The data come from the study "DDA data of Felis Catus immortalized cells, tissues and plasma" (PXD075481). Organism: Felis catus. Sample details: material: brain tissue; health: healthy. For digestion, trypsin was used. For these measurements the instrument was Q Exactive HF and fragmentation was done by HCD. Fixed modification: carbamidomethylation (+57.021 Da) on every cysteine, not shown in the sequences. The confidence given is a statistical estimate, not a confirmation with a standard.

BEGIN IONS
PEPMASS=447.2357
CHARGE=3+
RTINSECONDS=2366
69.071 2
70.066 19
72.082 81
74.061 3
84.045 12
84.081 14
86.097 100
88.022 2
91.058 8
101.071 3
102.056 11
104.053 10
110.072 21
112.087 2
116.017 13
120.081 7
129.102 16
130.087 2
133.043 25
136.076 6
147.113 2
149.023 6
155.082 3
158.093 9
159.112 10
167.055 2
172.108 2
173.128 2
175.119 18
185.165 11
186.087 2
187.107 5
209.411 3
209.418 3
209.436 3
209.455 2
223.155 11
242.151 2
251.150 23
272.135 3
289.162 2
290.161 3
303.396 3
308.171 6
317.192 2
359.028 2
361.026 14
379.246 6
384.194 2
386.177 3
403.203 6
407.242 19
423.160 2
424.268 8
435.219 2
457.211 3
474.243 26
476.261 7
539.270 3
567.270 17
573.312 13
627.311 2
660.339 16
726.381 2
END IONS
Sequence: HIGVCISVANNR
Reliability: likely
Alternatives: HLGVCISVANNR, unlikely
The I/L forms fit the peaks equally well.
Measured neutral mass: 1338.685 Da
Peak assignments, taking the likeliest candidate: 72.082 = immonium V | 86.097 = immonium L/I | 110.072 = immonium H | 112.087 = immonium R-17 | 133.043 = immonium C(cam) | 158.093 = y1-17 | 159.112 = internal SV-28 | 175.119 = y1 | 186.087 = internal AN | 187.107 = internal SV | 223.155 = a2 | 251.150 = b2 | 272.135 = y2-17 | 289.162 = y2 | 290.161 = b3-18 | 308.171 = b3 | 379.246 = a4 | 384.194 = b7^2 | 386.177 = y3-17 | 403.203 = y3 | 407.242 = b4 | 457.211 = y4-17 | 474.243 = y4 | 567.270 = b5 | 573.312 = y5 | 660.339 = y6